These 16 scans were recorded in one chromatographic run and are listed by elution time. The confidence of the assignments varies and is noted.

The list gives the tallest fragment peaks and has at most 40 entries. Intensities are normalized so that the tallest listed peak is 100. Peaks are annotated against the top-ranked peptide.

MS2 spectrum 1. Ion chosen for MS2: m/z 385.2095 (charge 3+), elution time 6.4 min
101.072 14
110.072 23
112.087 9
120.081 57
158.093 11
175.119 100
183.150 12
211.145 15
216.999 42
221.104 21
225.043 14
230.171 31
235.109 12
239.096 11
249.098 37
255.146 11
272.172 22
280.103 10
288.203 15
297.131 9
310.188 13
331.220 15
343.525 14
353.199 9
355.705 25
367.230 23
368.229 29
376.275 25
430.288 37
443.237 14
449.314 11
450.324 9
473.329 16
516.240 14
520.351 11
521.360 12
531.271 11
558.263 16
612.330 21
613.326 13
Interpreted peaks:
y1 +R 175.119
y2 +P 272.172
y4 +C(+57.02)V 531.271
b1 +(+229.16)-H 367.230
y1-NH3 158.093
y2-NH3 255.146
imm Q 101.072
imm H 110.072
imm R-NH3 112.087
intact tag 230.171
Call: (+229.16)-HQQC(+57.02)VPR (almost certain)
Modified residues: a TMT 6/10/11-plex tag on the N-terminus and carbamidomethylation on C4 | Matched intensity: 31% | Protein's organism: Rattus norvegicus

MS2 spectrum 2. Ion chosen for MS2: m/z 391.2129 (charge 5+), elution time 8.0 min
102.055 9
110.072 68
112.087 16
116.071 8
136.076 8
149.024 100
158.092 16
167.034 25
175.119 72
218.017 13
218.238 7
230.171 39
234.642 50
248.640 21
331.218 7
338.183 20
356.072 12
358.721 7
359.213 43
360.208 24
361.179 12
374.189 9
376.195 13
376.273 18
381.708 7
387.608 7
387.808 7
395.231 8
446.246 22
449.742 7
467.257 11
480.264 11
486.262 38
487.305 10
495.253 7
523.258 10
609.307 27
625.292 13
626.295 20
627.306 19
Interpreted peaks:
y1 +R 175.119
y3 +AD 361.179
y8^3+ 395.231
y10^3+ +SE 467.257
y11^3+ +G 486.262
b1 +(+229.16)-E 359.213
b2^2+ +H 248.640
y1-NH3 158.092
a1 331.218
precursor-H2O^5+ 387.608
precursor-NH3^5+ 387.808
imm E 102.055
imm H 110.072
imm R-NH3 112.087
intact tag 230.171
Call: (+229.16)-EHGSEK(+229.16)PRPDADR (almost certain)
Modified residues: a TMT 6/10/11-plex tag on the N-terminus and a TMT 6/10/11-plex tag on K6 | Matched intensity: 44% | Protein's organism: Rattus norvegicus

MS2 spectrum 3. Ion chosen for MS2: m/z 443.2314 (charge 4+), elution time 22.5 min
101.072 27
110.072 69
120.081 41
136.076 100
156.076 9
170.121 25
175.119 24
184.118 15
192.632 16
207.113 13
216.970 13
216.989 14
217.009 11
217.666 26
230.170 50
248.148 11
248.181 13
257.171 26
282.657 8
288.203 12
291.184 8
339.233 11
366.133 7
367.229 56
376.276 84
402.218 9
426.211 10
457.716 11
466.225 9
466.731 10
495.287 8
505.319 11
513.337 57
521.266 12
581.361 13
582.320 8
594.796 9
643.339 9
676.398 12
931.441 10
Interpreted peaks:
y1 +K(+229.16) 376.276
y2 +H 513.337
y2^2+ 257.171
y3 +Y 676.398
y6^2+ +SDY 521.266
y7^2+ +F 594.796
b1 +(+229.16)-H 367.229
b1^2+ 184.118
b2 +Q 495.287
b2^2+ 248.148
b3 +S 582.320
b6 +FSD 931.441
b6^2+ 466.225
b3-H2O^2+ 282.657
b6-NH3^2+ 457.716
a1 339.233
imm Q 101.072
imm H 110.072
imm F 120.081
imm Y 136.076
intact tag 230.170
b6^2+ isotope 466.731
Call: (+229.16)-HQSFSDYYHK(+229.16) (almost certain)
Modified residues: a TMT 6/10/11-plex tag on the N-terminus and a TMT 6/10/11-plex tag on K10 | Matched intensity: 73% | Protein's organism: Rattus norvegicus

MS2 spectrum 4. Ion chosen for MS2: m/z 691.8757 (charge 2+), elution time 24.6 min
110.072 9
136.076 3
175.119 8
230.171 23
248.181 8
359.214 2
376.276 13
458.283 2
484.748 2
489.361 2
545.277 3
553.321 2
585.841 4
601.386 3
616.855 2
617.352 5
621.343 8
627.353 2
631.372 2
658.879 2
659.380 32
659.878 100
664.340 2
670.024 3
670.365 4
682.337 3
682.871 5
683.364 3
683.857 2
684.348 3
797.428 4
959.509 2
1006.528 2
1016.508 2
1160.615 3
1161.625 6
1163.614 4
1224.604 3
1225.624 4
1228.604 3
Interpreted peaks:
y1 +K(+229.16) 376.276
y2 +I 489.361
y6 1006.528
precursor-CH4SO^2+ 659.878
precursor-H2O^2+ 682.871
precursor-NH3^2+ 683.364
intact tag 230.171
Call: (+229.16)-M(+15.99)QEEMIK(+229.16) (more likely than not); or (+229.16)-MQEEM(+15.99)IK(+229.16) (less likely)
Protein's organism: Rattus norvegicus

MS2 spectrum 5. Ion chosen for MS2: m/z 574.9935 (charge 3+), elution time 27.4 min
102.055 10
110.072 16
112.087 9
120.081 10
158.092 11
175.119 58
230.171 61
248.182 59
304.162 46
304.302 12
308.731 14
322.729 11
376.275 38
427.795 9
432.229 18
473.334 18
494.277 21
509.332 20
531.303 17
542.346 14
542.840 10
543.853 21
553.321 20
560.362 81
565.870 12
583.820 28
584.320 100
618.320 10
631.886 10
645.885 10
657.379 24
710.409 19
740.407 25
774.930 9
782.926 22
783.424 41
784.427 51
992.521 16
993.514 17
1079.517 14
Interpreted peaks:
y1 +R 175.119
y2 +E 304.162
y8 1079.517
b2^2+ +(+229.16)-GK(+229.16) 322.729
b4^2+ +PL 427.795
b5^2+ +Y 509.332
b6^2+ +I 565.870
b7^2+ +C(+57.02) 645.885
b8^2+ +E 710.409
b9^2+ +E 774.930
y1-NH3 158.092
imm E 102.055
imm R-NH3 112.087
intact tag 230.171
Call: (+229.16)-GK(+229.16)PLYIC(+57.02)EER (almost certain)
Modified residues: a TMT 6/10/11-plex tag on the N-terminus, a TMT 6/10/11-plex tag on K2 and carbamidomethylation on C7 | Matched intensity: 29%

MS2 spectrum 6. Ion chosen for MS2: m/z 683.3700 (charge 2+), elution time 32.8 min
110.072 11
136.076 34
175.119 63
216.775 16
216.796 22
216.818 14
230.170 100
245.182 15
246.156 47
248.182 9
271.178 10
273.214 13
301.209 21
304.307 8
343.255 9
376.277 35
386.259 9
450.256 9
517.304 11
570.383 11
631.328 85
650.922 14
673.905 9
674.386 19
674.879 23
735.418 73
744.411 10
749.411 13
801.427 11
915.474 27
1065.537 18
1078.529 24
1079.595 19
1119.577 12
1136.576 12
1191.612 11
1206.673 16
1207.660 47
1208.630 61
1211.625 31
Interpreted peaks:
y1 +R 175.119
y6 735.418
y9 +SQD 1065.537
b1 +(+229.16)-A 301.209
b4 +SQD 631.328
b5 +I 744.411
b6 +G 801.427
b7 +N 915.474
b8 +Y 1078.529
b9 +L 1191.612
y2-NH3 271.178
a1 273.214
imm Y 136.076
intact tag 230.170
Call: (+229.16)-ASQDIGNYLR (almost certain)
Modified residues: a TMT 6/10/11-plex tag on the N-terminus | Matched intensity: 50%

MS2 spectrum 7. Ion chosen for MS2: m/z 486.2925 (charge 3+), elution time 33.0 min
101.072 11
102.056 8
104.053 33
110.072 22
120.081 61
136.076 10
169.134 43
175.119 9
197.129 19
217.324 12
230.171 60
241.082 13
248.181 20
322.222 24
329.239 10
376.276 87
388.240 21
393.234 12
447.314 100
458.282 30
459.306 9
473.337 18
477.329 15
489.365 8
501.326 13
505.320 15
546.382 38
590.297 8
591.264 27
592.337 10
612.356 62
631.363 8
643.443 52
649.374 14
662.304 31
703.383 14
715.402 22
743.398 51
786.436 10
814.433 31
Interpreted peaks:
y1 +K(+229.16) 376.276
y2 +A 447.314
y3 +V 546.382
y4^2+ +P 322.222
b1 +(+229.16)-V 329.239
b2 +E 458.282
b4 +PG 612.356
b5 +M 743.398
b6 +A 814.433
a5 715.402
a6 786.436
int(PV-CO) 169.134
int(PV) 197.129
imm E 102.056
imm M 104.053
intact tag 230.171
Call: (+229.16)-VEPGMAPVAK(+229.16) (almost certain)
Modified residues: a TMT 6/10/11-plex tag on the N-terminus and a TMT 6/10/11-plex tag on K10 | Matched intensity: 59%

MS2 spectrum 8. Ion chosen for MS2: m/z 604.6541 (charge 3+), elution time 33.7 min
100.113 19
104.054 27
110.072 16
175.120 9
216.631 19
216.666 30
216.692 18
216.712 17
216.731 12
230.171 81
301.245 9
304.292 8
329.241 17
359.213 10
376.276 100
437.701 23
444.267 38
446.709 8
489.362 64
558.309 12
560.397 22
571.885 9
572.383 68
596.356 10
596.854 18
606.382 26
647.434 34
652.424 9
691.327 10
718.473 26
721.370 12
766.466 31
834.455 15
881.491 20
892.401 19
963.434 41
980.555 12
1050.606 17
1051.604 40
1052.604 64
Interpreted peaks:
y1 +K(+229.16) 376.276
y2 +L 489.362
y3 +A 560.397
y4 +S 647.434
y5 +A 718.473
b4 691.327
b7 +GSG 892.401
b8 +A 963.434
imm M 104.054
intact tag 230.171
Call: (+229.16)-SMNEGSGAMASALK(+229.16) (almost certain)
Modified residues: a TMT 6/10/11-plex tag on the N-terminus and a TMT 6/10/11-plex tag on K14 | Matched intensity: 41% | Protein's organism: Rattus norvegicus

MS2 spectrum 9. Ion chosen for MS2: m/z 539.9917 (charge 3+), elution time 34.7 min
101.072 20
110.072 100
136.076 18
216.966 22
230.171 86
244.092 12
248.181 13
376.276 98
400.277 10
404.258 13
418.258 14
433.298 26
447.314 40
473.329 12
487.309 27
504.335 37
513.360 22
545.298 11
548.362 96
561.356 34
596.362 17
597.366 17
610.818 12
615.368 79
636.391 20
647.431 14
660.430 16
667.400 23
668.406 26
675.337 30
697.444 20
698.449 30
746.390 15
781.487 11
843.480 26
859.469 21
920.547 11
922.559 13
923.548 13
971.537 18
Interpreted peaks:
y1 +K(+229.16) 376.276
y2 +A 447.314
y3 +T 548.362
y4 +V 647.431
b3 +(+229.16)-VSA 487.309
b4 +Q 615.368
b6 +LD 843.480
b7 +Q 971.537
imm Q 101.072
intact tag 230.171
Call: (+229.16)-VSAQLDQVTAK(+229.16) (almost certain)
Modified residues: a TMT 6/10/11-plex tag on the N-terminus and a TMT 6/10/11-plex tag on K11 | Matched intensity: 44% | Protein's organism: Rattus norvegicus
Probably co-isolated: (+229.16)-AVIPSHLAYGK(+229.16) [z=3] - b2 400.277, y2 433.298, b3 513.360, y3 596.362, y4 667.400, b5 697.444

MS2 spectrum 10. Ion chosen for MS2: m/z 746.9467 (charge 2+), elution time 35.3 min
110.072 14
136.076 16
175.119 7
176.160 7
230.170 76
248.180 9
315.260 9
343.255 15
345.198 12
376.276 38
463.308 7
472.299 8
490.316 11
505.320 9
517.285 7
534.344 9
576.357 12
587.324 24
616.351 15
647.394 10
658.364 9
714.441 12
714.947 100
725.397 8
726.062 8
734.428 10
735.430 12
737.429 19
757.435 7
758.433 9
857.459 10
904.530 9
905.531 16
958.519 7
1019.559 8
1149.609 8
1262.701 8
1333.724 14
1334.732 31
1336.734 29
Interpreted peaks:
y1 +K(+229.16) 376.276
y2 +N 490.316
precursor-CH4SO^2+ 714.947
intact tag 230.170
Call: (+229.16)-TAM(+15.99)VELINK(+229.16) (about even); or (+229.16)-LEQVLSSMK(+229.16) (less likely)

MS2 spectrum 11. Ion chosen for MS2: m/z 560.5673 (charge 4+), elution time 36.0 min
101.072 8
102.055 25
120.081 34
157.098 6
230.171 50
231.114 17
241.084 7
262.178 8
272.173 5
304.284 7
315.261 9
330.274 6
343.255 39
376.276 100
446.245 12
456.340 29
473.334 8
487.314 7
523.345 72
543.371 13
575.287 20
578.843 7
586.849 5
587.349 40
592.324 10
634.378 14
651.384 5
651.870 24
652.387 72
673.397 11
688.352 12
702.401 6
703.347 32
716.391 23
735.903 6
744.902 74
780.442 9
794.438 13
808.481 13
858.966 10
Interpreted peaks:
y1 +K(+229.16) 376.276
y2 +F 523.345
y2^2+ 262.178
y3 +E 652.387
y5 +GV 808.481
b2 +(+229.16)-SE 446.245
b3 +E 575.287
b4 +Q 703.347
b6^2+ +LK(+229.16) 587.349
b7^2+ +E 651.870
b8^2+ +E 716.391
b9^2+ +G 744.902
b10^2+ +V 794.438
y3-H2O 634.378
b9-H2O^2+ 735.903
int(GV) 157.098
imm Q 101.072
imm E 102.055
imm F 120.081
intact tag 230.171
Call: (+229.16)-SEEQLK(+229.16)EEGVEFK(+229.16) (almost certain)
Modified residues: a TMT 6/10/11-plex tag on the N-terminus, a TMT 6/10/11-plex tag on K6 and a TMT 6/10/11-plex tag on K13 | Matched intensity: 74% | Protein's organism: Rattus norvegicus

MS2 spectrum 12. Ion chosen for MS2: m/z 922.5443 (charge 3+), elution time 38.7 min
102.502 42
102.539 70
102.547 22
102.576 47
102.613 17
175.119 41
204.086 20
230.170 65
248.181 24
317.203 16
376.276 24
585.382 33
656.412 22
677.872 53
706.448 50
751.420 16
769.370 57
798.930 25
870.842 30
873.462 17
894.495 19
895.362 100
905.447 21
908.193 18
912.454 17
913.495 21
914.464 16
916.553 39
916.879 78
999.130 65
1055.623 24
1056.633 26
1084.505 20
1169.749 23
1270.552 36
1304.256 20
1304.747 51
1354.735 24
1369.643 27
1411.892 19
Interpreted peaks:
y1 +R 175.119
y6 656.412
y9 +GVK(+229.16) 1169.749
y9^2+ 585.382
y11 +LE 1411.892
y11^2+ 706.448
y14^2+ +LK(+229.16)D 999.130
y15^2+ +D 1056.633
b1 +(+229.16)-S 317.203
b5 769.370
b8 +LK(+229.16)D 1354.735
b8^2+ 677.872
b10^2+ +LE 798.930
b13^2+ +GVK(+229.16) 1055.623
precursor-H2O^3+ 916.553
precursor-NH3^3+ 916.879
intact tag 230.170
Call: (+229.16)-SHAEDLK(+229.16)DLEGVK(+229.16)PAVLTR (highly likely)
Modified residues: a TMT 6/10/11-plex tag on the N-terminus, a TMT 6/10/11-plex tag on K7 and a TMT 6/10/11-plex tag on K13 | Matched intensity: 49%

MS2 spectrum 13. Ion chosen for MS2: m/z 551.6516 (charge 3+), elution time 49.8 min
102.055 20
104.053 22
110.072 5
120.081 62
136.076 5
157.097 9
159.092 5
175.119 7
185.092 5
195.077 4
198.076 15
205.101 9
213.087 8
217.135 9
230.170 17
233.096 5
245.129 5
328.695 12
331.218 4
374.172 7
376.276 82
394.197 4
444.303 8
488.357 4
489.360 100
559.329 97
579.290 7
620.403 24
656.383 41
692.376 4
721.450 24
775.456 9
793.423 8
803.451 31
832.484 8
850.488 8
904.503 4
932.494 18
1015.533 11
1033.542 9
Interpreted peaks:
y1 +K(+229.16) 376.276
y2 +L 489.360
y3 +M 620.403
y4 +T 721.450
y5 +E 850.488
b1 +(+229.16)-T 331.218
b2 +L 444.303
b3 +D 559.329
b4 +P 656.383
b5 +F 803.451
b6 +E 932.494
b7 +T 1033.542
y5-H2O 832.484
b7-H2O 1015.533
a5 775.456
a6 904.503
int(DP-CO) 185.092
int(TM-CO) 205.101
int(DP) 213.087
int(PF-CO) 217.135
int(TM) 233.096
int(PF) 245.129
int(PFE) 374.172
imm E 102.055
imm M 104.053
imm F 120.081
intact tag 230.170
Call: (+229.16)-TLDPFETMLK(+229.16) (almost certain)
Modified residues: a TMT 6/10/11-plex tag on the N-terminus and a TMT 6/10/11-plex tag on K10 | Matched intensity: 88% | Protein's organism: Rattus norvegicus

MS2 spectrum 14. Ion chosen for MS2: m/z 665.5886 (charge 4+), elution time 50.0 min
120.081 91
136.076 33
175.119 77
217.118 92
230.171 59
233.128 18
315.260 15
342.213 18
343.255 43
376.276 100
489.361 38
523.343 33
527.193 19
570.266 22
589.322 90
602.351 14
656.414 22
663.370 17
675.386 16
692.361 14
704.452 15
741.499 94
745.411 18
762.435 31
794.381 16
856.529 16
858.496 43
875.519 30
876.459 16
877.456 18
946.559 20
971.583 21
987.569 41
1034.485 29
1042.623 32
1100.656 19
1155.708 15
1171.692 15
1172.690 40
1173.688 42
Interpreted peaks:
y1 +K(+229.16) 376.276
y2 +F 523.343
y7^2+ 570.266
b5 675.386
b8 +EDD 1034.485
imm F 120.081
intact tag 230.171
Call: (+229.16)-TSGTVEDDLIIFPDDC(+57.02)EFK(+229.16) (highly likely)
Modified residues: a TMT 6/10/11-plex tag on the N-terminus, carbamidomethylation on C16 and a TMT 6/10/11-plex tag on K19 | Matched intensity: 25% | Protein's organism: Rattus norvegicus

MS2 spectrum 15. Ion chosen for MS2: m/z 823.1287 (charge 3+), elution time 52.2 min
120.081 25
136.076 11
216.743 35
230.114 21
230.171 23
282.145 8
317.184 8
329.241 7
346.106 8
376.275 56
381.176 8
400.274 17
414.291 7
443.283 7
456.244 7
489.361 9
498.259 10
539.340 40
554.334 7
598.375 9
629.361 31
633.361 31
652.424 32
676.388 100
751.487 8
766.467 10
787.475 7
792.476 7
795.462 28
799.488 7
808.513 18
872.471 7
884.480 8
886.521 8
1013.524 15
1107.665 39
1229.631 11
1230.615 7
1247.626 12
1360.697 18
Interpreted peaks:
y1 +K(+229.16) 376.275
y2 +Y 539.340
y3 +L 652.424
y4 +V 751.487
y5 +G 808.513
y8 +PTT 1107.665
y8^2+ 554.334
b1 +(+229.16)-V 329.241
b2 +N 443.283
b3 +W 629.361
b6 +PGT 884.480
b7 +E 1013.524
b9 +FS 1247.626
int(PTTGV) 456.244
imm F 120.081
imm Y 136.076
intact tag 230.171
Call: (+229.16)-VNWPGTEFSLPTTGVLYK(+229.16) (almost certain)
Modified residues: a TMT 6/10/11-plex tag on the N-terminus and a TMT 6/10/11-plex tag on K18 | Matched intensity: 48% | Protein's organism: Rattus norvegicus

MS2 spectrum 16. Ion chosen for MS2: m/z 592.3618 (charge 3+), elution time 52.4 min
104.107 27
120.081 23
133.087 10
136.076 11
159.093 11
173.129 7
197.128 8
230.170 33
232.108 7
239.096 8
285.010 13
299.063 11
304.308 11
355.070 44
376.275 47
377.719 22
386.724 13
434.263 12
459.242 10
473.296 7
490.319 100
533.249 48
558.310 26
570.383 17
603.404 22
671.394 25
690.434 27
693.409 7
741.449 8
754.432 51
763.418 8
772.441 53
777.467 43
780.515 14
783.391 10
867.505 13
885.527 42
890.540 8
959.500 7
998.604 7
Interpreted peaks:
y1 +K(+229.16) 376.275
y2 +N 490.319
y3 +I 603.404
y4 +S 690.434
y5 +S 777.467
y6 +L 890.540
b2 +(+229.16)-ND 459.242
b3 +V 558.310
b4 +L 671.394
b5 +T 772.441
b6 +L 885.527
b7 +L 998.604
y2-NH3 473.296
b5-H2O 754.432
b6-H2O 867.505
intact tag 230.170
Call: (+229.16)-NDVLTLLSSINK(+229.16) (almost certain)
Modified residues: a TMT 6/10/11-plex tag on the N-terminus and a TMT 6/10/11-plex tag on K12 | Matched intensity: 59% | Protein's organism: Rattus norvegicus

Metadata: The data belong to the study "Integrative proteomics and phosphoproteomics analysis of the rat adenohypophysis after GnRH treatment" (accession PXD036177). The sample under study is from Rattus norvegicus. Proteolytic enzyme: trypsin. Measured on Q Exactive HF (HCD).